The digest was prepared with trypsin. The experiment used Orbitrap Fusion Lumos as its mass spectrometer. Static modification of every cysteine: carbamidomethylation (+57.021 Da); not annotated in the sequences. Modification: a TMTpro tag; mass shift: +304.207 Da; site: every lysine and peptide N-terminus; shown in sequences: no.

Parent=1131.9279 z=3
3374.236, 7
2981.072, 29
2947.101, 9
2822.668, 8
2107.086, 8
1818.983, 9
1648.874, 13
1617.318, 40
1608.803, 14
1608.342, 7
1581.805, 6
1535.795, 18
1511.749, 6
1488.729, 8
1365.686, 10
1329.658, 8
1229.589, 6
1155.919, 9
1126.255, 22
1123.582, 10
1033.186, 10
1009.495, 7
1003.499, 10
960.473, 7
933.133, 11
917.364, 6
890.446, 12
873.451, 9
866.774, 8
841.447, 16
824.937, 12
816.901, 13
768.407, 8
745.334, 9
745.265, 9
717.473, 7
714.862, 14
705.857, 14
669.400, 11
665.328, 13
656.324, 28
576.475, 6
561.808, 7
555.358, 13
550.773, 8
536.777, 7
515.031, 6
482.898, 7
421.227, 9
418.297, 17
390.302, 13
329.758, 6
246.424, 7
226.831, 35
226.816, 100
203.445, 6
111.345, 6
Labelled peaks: 561.808 y6^2; 1365.686 y8; 1535.795 y10; 768.407 y10^2; 1648.874 y11; 824.937 y11^2; 1818.983 y13; 1488.729 y23^2; 418.297 b1; 555.358 b2; 669.400 b3; 841.447 b5; 421.227 b5^2; 550.773 b7^2; 1329.658 b9; 665.328 b9^2; 714.862 b10^2; 816.901 b12^2; 873.451 b13^2; 656.324 b9-H2O^2; 705.857 b10-H2O^2; 390.302 a1; 1126.255 prec-NH3^3
Candidates: {"IHNGDMQQTVFGILGINEEEQREK": "99%"}
Mods: only the fixed ones; Molecular formula: C134[13C]14H239N37[15N]4O47S; Calculated monoisotopic mass: 3392.7644 Da; Mass error: -0.7 ppm; Explained intensity: 40%; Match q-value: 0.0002; Measured neutral mass: 3392.762 Da